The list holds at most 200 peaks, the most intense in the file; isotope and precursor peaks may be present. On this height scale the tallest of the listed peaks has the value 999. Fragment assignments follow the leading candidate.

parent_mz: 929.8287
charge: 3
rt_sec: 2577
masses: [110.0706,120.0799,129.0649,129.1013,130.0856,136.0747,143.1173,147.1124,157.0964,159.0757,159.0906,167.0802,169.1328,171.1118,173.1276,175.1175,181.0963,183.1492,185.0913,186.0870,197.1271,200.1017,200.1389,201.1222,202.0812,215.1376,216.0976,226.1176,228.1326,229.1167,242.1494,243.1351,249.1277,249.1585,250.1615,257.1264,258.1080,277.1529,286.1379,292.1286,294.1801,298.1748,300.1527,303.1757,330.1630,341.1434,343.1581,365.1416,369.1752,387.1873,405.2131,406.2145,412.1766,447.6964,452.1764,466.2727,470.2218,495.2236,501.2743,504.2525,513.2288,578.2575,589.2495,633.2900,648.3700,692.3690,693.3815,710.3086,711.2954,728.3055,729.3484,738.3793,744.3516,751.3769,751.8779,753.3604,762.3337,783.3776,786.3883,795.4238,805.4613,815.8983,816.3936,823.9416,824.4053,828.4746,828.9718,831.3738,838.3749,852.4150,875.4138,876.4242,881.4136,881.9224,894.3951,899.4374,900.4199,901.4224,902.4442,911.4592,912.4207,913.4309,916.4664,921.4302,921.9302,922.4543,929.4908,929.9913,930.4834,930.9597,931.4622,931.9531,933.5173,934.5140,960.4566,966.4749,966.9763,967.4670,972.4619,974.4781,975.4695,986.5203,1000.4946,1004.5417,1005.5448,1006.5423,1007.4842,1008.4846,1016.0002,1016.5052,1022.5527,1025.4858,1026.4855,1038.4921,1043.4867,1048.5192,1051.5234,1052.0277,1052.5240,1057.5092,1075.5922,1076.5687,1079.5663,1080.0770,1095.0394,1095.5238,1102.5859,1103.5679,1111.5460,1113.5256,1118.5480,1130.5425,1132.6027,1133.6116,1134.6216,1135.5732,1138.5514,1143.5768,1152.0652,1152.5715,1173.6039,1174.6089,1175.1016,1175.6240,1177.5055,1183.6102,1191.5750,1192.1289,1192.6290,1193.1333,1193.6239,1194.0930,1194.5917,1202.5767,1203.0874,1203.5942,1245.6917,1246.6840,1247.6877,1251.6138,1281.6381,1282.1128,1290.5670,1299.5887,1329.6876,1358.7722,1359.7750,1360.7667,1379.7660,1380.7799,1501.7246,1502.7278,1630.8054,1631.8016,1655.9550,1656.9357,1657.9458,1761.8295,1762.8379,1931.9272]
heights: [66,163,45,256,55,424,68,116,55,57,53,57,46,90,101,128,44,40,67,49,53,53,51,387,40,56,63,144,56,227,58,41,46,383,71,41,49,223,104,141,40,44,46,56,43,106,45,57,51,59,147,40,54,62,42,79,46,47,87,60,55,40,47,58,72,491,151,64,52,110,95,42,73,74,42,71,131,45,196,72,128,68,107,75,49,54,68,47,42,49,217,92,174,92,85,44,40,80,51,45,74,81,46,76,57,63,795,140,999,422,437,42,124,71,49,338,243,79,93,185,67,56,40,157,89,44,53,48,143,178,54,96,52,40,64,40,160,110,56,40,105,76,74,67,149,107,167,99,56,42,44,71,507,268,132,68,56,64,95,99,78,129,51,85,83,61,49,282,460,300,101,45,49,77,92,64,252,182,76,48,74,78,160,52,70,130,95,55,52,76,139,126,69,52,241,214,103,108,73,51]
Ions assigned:
  147.1124 y(1)
  466.2727 y(3)
  692.3690 y(5)
  805.4613 y(6)
  933.5173 y(7)
  1004.5417 y(8)
  1075.5922 y(9)
  1132.6027 y(10)
  1245.6917 y(11)
  1358.7722 y(12)
  1655.9550 y(15)
  828.4746 y(15)++
  1079.5663 y(20)++
  1192.1289 y(22)++
  277.1529 b(2)
  405.2131 b(3)
  816.3936 b(7)
  129.1013 y(1)-H2O
  130.0856 y(1)-NH3
  986.5203 y(8)-H2O
  1183.6102 y(22)-NH3++
  899.4374 b(8)-H2O
  900.4199 b(8)-NH3
  1299.5887 b(12)-NH3
  249.1585 a(2)
  200.1017 internal GAA
  242.1494 internal LGA
  298.1748 internal PSL
  341.1434 internal PQD
  513.2288 internal PQDAT
  136.0747 immonium Y
  250.1615 a(2) isotope
  406.2145 b(3) isotope
  828.9718 y(15)++ isotope
  934.5140 y(7) isotope
  1005.5448 y(8) isotope
  1006.5423 y(8) 2nd isotope
  1080.0770 y(20)++ isotope
  1133.6116 y(10) isotope
  1134.6216 y(10) 2nd isotope
  1192.6290 y(22)++ isotope
  1193.1333 y(22)++ 2nd isotope
  1359.7750 y(12) isotope
  1360.7667 y(12) 2nd isotope
Interpretation: LYQPQDATTNPSLILGAAQIPEYRK (high)
PTMs: none
Theoretical neutral mass: 2786.4603 Da
Explained intensity: 30%
Cleavages seen: 15 of 24
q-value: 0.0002
Precursor neutral mass: 2786.464 Da

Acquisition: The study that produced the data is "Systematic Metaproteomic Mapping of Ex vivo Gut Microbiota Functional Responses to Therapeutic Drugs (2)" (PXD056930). Sample details: organism: human gut metagenome; material: feces (ex vivo cultured gut microbiota). Enzyme: trypsin. The mass spectrometer used was Orbitrap Exploris 480, with HCD as the fragmentation method.